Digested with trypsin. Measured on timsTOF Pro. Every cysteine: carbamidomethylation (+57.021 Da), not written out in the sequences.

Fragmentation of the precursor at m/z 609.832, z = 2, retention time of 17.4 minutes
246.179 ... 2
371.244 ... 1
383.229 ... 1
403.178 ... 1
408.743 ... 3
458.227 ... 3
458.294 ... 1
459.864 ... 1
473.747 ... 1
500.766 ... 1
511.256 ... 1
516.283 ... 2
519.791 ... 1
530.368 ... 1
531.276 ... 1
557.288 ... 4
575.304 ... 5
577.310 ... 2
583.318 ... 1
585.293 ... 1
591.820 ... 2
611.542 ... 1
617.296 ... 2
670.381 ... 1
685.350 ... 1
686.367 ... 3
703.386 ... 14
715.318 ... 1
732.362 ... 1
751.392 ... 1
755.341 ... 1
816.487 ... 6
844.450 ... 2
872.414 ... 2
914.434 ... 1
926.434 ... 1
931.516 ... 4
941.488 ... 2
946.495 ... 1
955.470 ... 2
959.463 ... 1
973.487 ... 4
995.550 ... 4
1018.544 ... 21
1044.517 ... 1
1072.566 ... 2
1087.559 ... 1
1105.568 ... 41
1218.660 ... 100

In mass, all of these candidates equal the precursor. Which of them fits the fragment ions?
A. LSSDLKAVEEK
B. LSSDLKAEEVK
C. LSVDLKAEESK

Answer: B

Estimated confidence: 0.99
Ions assigned: 246.179 = y2; 575.304 = y5; 703.386 = y6; 816.487 = y7; 408.743 = y7(2+); 931.516 = y8; 1018.544 = y9; 1105.568 = y10; 403.178 = b4; 844.450 = b8; 973.487 = b9; 1072.566 = b10; 557.288 = y5-H2O; 686.367 = y6-NH3; 500.766 = y9-H2O(2+); 1087.559 = y10-H2O; 955.470 = b9-H2O; 1218.660 = p; 458.227 = internal KAEE